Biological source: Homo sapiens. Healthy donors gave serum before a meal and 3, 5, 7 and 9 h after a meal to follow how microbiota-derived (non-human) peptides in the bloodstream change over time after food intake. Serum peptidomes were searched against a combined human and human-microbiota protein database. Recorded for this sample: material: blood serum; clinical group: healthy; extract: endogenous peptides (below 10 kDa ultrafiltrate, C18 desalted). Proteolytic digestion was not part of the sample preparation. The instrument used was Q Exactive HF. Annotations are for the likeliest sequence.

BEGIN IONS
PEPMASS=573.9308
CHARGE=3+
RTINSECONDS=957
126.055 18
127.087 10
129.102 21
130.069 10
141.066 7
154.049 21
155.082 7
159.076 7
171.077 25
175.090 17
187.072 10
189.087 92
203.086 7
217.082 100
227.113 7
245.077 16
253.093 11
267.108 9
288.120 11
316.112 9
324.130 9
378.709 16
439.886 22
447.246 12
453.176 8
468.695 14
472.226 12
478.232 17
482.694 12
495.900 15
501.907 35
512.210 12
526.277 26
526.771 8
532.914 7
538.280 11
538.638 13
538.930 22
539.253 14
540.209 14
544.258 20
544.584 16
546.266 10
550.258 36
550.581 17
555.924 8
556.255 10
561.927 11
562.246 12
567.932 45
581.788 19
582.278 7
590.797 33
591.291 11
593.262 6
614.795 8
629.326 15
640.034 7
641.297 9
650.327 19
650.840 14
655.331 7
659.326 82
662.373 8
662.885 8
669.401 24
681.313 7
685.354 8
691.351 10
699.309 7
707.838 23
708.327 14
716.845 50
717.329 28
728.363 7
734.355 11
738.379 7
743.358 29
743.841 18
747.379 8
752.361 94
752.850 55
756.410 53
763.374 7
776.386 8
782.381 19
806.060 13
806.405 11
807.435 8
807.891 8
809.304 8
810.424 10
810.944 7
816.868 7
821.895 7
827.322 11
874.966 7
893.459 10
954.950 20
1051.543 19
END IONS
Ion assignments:
- 227.113: y2 +HA
- 756.410: y7
- 378.709: y7++
- 893.459: y8 +H
- 447.246: y8++
- 1051.543: y10 +GT
- 526.277: y10++
- 590.797: y11++ +E
- 659.326: y12++ +H
- 716.845: y13++ +D
- 478.232: y13+++
- 752.361: y14++ +A
- 501.907: y14+++
- 816.868: y15++ +E
- 217.082: b2 +SE
- 288.120: b3 +A
- 540.209: b5 +DH
- 827.322: b8 +EGT
- 482.694: b9++ +H
- 581.788: y11-H2O++
- 582.278: y11-NH3++
- 650.327: y12-H2O++
- 707.838: y13-H2O++
- 708.327: y13-NH3++
- 743.358: y14-H2O++
- 743.841: y14-NH3++
- 809.304: b8-H2O
- 189.087: a2
- 512.210: a5
- 567.932: precursor-H2O+++
- 141.066: internal GT-H2O
- 159.076: internal GT
- 187.072: internal AD
- 253.093: internal DH
- 267.108: internal HE
- 316.112: internal EAD
- 324.130: internal ADH
- 453.176: internal EADH
Best match: SEADHEGTHSTKRGHA - 99%
Modifications: none
Formula: C68H106N26O27
Calculated monoisotopic mass: 1718.7721 Da
Precursor mass error: -0.9 ppm
Intensity explained: 54%
Bonds covered: 9 of 15
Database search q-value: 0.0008
Protein: Fibrinogen alpha chain (FGA, P02671)
Location: 609-624
Residues whose order the peaks leave open: G7-T8, S10-G14, H15-A16